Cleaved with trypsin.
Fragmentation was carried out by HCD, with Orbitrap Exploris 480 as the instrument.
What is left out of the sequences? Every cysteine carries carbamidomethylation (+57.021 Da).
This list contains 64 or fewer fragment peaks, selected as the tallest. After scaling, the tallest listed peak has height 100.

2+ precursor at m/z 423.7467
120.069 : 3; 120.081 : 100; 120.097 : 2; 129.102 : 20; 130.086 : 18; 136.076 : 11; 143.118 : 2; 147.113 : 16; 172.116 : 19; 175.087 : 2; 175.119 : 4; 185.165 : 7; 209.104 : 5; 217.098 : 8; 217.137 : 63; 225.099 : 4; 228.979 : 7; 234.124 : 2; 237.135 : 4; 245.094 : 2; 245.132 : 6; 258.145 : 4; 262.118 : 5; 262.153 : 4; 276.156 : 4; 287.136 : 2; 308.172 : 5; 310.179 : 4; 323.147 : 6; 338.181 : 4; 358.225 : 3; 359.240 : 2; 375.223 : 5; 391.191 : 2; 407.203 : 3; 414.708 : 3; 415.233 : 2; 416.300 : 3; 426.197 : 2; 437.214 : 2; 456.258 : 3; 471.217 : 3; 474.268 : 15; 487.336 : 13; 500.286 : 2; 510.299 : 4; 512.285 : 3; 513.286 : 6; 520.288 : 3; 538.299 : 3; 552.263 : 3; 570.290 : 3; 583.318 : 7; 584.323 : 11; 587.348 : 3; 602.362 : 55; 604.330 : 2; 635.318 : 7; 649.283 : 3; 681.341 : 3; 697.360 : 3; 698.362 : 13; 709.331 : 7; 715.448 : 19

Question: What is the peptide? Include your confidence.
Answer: {"MIDALRK": "fairly confident, 95%"}

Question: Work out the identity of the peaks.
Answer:
| m/z | ion |
|---|---|
| 147.113 | y1 |
| 416.300 | y3 |
| 487.336 | y4 |
| 602.362 | y5 |
| 715.448 | y6 |
| 358.225 | y6^2 |
| 245.132 | b2 |
| 129.102 | y1-H2O |
| 130.086 | y1-NH3 |
| 217.137 | a2 |
| 415.233 | prec-NH3^2 |
| 456.258 | internal-DALR |